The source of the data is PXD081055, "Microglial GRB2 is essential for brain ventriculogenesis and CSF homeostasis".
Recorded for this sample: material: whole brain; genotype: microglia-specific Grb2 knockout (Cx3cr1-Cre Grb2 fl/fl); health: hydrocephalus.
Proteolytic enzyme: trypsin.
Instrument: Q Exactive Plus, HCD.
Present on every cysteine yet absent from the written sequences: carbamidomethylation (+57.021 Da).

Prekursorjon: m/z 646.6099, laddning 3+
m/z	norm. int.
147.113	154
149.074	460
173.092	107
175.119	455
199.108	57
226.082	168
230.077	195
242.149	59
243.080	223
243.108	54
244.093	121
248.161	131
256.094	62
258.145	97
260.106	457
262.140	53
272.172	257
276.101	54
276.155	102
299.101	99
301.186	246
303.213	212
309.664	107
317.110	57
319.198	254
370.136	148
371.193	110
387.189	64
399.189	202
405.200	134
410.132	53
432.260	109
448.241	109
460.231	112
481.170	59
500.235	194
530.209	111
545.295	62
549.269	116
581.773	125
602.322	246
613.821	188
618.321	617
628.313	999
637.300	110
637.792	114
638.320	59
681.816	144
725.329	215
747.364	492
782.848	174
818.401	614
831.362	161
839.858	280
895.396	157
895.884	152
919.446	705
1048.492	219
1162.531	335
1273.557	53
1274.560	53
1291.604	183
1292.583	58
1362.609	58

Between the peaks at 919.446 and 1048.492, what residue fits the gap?
Observed 129.046, residue mass 129.043, matched to glutamate (E).

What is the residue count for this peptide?
Residues: 17.

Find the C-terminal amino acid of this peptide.
R = arginine.

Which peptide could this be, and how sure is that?
MQNDSAENETAEGEEKR
Posterior probability: 99%

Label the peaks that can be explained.
919.446 is y8, 618.321 is y5, 818.401 is y7, 747.364 is y6, 260.106 is b2, 175.119 is y1, 1162.531 is y10, 839.858 is y15(2+), 243.080 is b2-NH3, 1048.492 is y9, 725.329 is y13(2+), 303.213 is y2, 230.077 is int ND, 782.848 is y14(2+), 226.082 is int EN-H2O, 831.362 is y15-NH3(2+), 681.816 is y12(2+), 581.773 is y10(2+), 244.093 is int EN, 460.231 is y8(2+), 432.260 is y3, 309.664 is y5(2+), 173.092 is int TA, 299.101 is int NDS-H2O, 258.145 is int EK, 387.189 is int EEK, 1362.609 is y12, 317.110 is int NDS, 243.108 is int QN, 1274.560 is y11-NH3, 1273.557 is y11-H2O

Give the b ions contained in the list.
b2.

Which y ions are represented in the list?
y1, y2, y3, y5, y6, y7, y8, y9, y10, y12, y13, y14 and y15.